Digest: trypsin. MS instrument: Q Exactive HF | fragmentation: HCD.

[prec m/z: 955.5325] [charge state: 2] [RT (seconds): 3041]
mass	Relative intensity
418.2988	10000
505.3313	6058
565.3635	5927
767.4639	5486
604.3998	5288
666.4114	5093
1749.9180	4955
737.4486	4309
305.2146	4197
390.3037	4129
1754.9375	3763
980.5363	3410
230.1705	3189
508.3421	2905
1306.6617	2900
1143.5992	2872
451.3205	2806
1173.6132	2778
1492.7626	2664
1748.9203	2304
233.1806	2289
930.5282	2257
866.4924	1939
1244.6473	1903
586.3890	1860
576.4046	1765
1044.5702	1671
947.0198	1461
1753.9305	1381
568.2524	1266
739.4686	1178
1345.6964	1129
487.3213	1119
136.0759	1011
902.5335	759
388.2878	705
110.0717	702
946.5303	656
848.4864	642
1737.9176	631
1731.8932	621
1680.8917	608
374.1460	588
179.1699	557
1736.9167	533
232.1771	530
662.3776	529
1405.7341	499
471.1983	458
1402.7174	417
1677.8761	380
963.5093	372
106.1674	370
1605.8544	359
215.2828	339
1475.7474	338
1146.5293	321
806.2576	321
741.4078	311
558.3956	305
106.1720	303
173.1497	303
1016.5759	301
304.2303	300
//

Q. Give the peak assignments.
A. 451.32 = y1 +K(+304.21) | 508.34 = y2 +G | 565.36 = y3 +G | 666.41 = y4 +T | 737.45 = y5 +A | 866.49 = y6 +E | 980.54 = y7 +N | 1143.60 = y8 +Y | 1306.66 = y9 +Y | 1405.73 = y10 +V | 1492.76 = y11 +S | 418.30 = b1 +(+304.21)-I | 505.33 = b2 +S | 604.40 = b3 +V | 767.46 = b4 +Y | 930.53 = b5 +Y | 1044.57 = b6 +N | 1173.61 = b7 +E | 1244.65 = b8 +A | 1345.70 = b9 +T | 1402.72 = b10 +G | 848.49 = y6-H2O | 963.51 = y7-NH3 | 1475.75 = y11-NH3 | 487.32 = b2-H2O | 586.39 = b3-H2O | 390.30 = a1 | 576.40 = a3 | 739.47 = a4 | 902.53 = a5 | 1016.58 = a6 | 946.53 = prec-H2O(2+) | 947.02 = prec-NH3(2+) | 136.08 = immonium Y | 305.21 = intact tag

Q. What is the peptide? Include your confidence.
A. (+304.21)-ISVYYNEATGGK(+304.21) - very high